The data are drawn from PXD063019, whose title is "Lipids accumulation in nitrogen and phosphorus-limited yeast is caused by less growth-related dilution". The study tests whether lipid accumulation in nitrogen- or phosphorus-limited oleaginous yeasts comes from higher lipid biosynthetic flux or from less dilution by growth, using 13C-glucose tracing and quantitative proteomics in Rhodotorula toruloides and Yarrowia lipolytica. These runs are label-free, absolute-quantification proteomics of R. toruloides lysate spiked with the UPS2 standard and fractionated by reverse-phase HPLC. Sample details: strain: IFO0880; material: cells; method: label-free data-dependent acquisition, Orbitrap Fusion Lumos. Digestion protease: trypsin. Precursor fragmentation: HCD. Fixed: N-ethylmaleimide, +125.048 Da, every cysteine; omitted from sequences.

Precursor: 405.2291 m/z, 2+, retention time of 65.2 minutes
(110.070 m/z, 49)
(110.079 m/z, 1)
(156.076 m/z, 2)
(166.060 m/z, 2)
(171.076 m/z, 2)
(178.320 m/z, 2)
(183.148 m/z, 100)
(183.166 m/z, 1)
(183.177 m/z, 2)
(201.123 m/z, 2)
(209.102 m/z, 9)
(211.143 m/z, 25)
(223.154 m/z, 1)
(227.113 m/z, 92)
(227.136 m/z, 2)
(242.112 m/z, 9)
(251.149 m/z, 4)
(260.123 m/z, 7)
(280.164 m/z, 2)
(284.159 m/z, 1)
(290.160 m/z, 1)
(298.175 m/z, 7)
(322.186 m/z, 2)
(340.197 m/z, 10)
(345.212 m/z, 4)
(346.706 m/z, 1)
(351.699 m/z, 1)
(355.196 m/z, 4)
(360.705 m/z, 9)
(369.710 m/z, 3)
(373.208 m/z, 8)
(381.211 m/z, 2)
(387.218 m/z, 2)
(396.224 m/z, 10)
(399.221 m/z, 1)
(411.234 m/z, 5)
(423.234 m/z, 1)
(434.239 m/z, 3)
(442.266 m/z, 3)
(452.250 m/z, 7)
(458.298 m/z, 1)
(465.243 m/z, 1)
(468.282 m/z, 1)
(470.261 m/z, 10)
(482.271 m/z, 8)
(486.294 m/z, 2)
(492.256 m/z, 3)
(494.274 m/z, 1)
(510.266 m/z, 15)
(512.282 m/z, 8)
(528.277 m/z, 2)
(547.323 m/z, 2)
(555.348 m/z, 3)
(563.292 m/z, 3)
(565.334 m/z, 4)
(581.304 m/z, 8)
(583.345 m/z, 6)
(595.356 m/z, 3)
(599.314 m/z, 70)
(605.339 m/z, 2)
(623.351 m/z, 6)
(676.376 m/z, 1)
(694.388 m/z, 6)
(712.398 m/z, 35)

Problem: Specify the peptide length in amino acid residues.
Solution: The peptide has 8 residues.

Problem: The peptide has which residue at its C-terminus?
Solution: Alanine (A).

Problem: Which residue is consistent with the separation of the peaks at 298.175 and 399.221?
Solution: Subtraction gives 101.046, which matches the residue mass of threonine (T) (101.048).

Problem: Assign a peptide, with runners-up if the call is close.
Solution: PLSTAIHA (0.99)

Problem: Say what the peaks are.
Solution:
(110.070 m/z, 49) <imm(H)>
(110.079 m/z, 1) <unknown>
(156.076 m/z, 2) <unknown>
(166.060 m/z, 2) <unknown>
(171.076 m/z, 2) <unknown>
(178.320 m/z, 2) <unknown>
(183.148 m/z, 100) <a2>
(183.166 m/z, 1) <unknown>
(183.177 m/z, 2) <unknown>
(201.123 m/z, 2) <internal-LS>
(209.102 m/z, 9) <y2-H2O>
(211.143 m/z, 25) <b2>
(223.154 m/z, 1) <internal-IH-CO>
(227.113 m/z, 92) <y2>
(227.136 m/z, 2) <unknown>
(242.112 m/z, 9) <internal-STA-H2O>
(251.149 m/z, 4) <internal-IH>
(260.123 m/z, 7) <internal-STA>
(280.164 m/z, 2) <b3-H2O>
(284.159 m/z, 1) <unknown>
(290.160 m/z, 1) <unknown>
(298.175 m/z, 7) <b3>
(322.186 m/z, 2) <y3-H2O>
(340.197 m/z, 10) <y3>
(345.212 m/z, 4) <unknown>
(346.706 m/z, 1) <unknown>
(351.699 m/z, 1) <b7-H2O++>
(355.196 m/z, 4) <unknown>
(360.705 m/z, 9) <b7++>
(369.710 m/z, 3) <unknown>
(373.208 m/z, 8) <internal-LSTA>
(381.211 m/z, 2) <b4-H2O>
(387.218 m/z, 2) <unknown>
(396.224 m/z, 10) <p-H2O++>
(399.221 m/z, 1) <b4>
(411.234 m/z, 5) <y4>
(423.234 m/z, 1) <internal-TAIH>
(434.239 m/z, 3) <unknown>
(442.266 m/z, 3) <a5>
(452.250 m/z, 7) <b5-H2O>
(458.298 m/z, 1) <unknown>
(465.243 m/z, 1) <unknown>
(468.282 m/z, 1) <unknown>
(470.261 m/z, 10) <b5>
(482.271 m/z, 8) <unknown>
(486.294 m/z, 2) <unknown>
(492.256 m/z, 3) <unknown>
(494.274 m/z, 1) <y5-H2O>
(510.266 m/z, 15) <unknown>
(512.282 m/z, 8) <y5>
(528.277 m/z, 2) <unknown>
(547.323 m/z, 2) <unknown>
(555.348 m/z, 3) <a6>
(563.292 m/z, 3) <unknown>
(565.334 m/z, 4) <b6-H2O>
(581.304 m/z, 8) <y6-H2O>
(583.345 m/z, 6) <b6>
(595.356 m/z, 3) <unknown>
(599.314 m/z, 70) <y6>
(605.339 m/z, 2) <unknown>
(623.351 m/z, 6) <unknown>
(676.376 m/z, 1) <unknown>
(694.388 m/z, 6) <y7-H2O>
(712.398 m/z, 35) <y7>

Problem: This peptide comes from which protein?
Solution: Transketolase (AAT19DRAFT_15631, A0A2T0A7S1, Rhodotorula toruloides), residues 680 to 687; it is shared, with other genes numbering 1.

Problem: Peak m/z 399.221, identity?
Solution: m/z 399.221 is identified as b4, representing the first 4 residues (PLST), charge 1+.

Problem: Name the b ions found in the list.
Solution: b2, b3, b4, b5, b6 and b7.

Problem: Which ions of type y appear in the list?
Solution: y2, y3, y4, y5, y6 and y7.